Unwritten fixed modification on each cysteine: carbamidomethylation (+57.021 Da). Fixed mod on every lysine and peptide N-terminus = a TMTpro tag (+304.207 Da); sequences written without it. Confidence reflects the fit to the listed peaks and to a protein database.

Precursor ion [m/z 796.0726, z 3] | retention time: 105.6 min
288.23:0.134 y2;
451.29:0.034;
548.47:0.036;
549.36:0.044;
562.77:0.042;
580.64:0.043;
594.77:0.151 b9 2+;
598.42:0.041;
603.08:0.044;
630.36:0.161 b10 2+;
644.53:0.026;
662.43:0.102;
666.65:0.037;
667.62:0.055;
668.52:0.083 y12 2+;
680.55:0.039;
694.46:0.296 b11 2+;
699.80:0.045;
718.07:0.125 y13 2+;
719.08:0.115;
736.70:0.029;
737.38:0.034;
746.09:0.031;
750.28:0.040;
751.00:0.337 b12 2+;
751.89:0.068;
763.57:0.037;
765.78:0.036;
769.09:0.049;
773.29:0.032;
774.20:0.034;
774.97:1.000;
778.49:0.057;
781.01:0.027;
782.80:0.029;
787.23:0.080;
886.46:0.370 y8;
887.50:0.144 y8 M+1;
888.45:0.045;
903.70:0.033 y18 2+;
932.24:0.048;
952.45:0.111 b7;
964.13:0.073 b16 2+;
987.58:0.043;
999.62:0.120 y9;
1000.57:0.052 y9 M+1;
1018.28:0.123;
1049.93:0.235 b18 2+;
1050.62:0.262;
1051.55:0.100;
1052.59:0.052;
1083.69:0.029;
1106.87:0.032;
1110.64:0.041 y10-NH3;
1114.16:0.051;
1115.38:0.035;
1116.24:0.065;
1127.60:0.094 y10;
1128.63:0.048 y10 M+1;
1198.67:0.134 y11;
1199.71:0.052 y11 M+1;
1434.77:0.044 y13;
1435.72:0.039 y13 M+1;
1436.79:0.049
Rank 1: M(+15.99)EGGGAEVHAQLPSLEGDLR (prob. 99%)
Elemental formula: C94[13C]7H165N27[15N]2O35S
Calculated monoisotopic mass: 2385.1919 Da
Share of listed intensity explained: 47%
Backbone bonds with an ion: 9 of 19
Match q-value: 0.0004
Source protein: Neuroblast differentiation-associated protein AHNAK (AHNAK, Q09666)
Protein positions: 5248-5267
Organism: Homo sapiens

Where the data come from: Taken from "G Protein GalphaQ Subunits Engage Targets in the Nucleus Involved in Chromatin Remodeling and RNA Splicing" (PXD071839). The sample is from Homo sapiens. The sample: strain: HEK293A; material: cells; extract: streptavidin pulldown of biotinylated proteins; multiplexed conditions: Galphaq(Q209L)-TurboID, Galphaq(wild type)-TurboID, TurboID-CaaX control. Digestion was done with trypsin. Instrument: Orbitrap Fusion, CID. Fragments were measured at unit resolution, so match them within 0.5 m/z.